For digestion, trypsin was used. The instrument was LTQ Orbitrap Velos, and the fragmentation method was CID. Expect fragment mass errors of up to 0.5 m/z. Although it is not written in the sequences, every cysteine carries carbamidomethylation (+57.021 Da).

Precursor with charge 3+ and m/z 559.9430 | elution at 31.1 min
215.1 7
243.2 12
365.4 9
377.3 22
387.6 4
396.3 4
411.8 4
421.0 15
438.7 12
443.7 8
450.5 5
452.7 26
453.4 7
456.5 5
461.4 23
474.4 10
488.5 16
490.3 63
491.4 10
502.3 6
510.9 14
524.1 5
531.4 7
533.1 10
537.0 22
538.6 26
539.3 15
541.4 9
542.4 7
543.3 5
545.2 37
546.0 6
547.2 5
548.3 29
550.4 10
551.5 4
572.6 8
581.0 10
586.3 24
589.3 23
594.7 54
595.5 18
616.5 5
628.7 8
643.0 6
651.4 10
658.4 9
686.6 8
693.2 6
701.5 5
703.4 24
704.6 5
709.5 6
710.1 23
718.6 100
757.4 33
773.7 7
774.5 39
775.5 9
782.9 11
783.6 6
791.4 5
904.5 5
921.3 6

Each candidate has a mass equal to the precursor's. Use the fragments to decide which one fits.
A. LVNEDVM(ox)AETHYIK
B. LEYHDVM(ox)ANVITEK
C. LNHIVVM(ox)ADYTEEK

B, that is, LEYHDVM(ox)ANVITEK.

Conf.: 0.99
Interpreted peaks: y12++ (718.6) | y4 (490.3) | b10++ (594.7) | y7 (774.5) | b9++ (545.2) | b6 (757.4) | y6 (703.4) | y8++ (461.4) | y5 (589.3) | y3 (377.3) | b8++ (488.5) | y9++ (510.9) | b2 (243.2) | y13++ (782.9) | b11++ (651.4) | y4 isotope (491.4) | y7 isotope (775.5) | b5 (658.4) | b7-H2O++ (443.7) | a2 (215.1) | y6 isotope (704.6)